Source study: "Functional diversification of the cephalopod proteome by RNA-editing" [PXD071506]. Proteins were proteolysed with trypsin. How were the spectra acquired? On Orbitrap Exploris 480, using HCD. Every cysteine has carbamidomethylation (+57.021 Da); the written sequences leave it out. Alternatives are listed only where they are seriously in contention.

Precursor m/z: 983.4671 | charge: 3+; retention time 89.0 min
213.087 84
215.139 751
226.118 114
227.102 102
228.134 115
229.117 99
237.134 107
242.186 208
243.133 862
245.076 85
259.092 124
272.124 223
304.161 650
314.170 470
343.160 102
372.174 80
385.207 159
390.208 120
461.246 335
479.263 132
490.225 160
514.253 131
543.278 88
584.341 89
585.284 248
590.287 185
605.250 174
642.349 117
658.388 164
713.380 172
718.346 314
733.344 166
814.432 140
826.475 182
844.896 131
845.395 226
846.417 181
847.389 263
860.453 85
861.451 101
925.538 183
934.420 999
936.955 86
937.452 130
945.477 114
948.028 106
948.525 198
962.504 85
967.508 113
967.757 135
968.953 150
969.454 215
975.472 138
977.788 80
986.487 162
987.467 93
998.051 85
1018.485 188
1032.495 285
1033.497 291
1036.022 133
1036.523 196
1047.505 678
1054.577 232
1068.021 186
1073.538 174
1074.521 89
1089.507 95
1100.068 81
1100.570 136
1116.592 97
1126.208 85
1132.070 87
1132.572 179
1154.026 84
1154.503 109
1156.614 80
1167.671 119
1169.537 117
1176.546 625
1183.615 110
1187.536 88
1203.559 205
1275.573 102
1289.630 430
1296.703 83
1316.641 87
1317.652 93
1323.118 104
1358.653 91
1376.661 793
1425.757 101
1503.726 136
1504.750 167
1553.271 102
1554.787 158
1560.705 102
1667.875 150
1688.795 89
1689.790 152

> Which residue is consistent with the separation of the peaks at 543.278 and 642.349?
The gap equals 99.071 and corresponds to valine (V), which has a residue mass of 99.068.

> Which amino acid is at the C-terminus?
Arginine (R)

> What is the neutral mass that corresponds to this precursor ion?
Take the m/z, subtract 1.00728, multiply what remains by 3, and you get 2947.379 Da.

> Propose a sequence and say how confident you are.
KLEGDVTAMQSDLDELNNELKDADER
Match confidence: very high, 98%

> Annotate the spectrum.
y2+ 304.161
y4+ 490.225
y5+ 605.250
y6+ 733.344
y7+ 846.417
y8+ 975.472
y9+ 1089.507
y10+ 1203.559
y11+ 1316.641
y13+ 1560.705
y20++ 1154.026
b2+ 242.186
b5+ 543.278
b6+ 642.349
b8+ 814.432
b9+ 945.477
b10+ 1073.538
b12+ 1275.573
b14+ 1503.726
b18++ 987.467
b24++ 1323.118
precursor-NH3+++ 977.788
y11+ isotope 1317.652

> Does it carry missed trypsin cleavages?
The count is 2, after K1 and K21.

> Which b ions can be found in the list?
b2, b5, b6, b8, b9, b10, b12, b14, b18 and b24.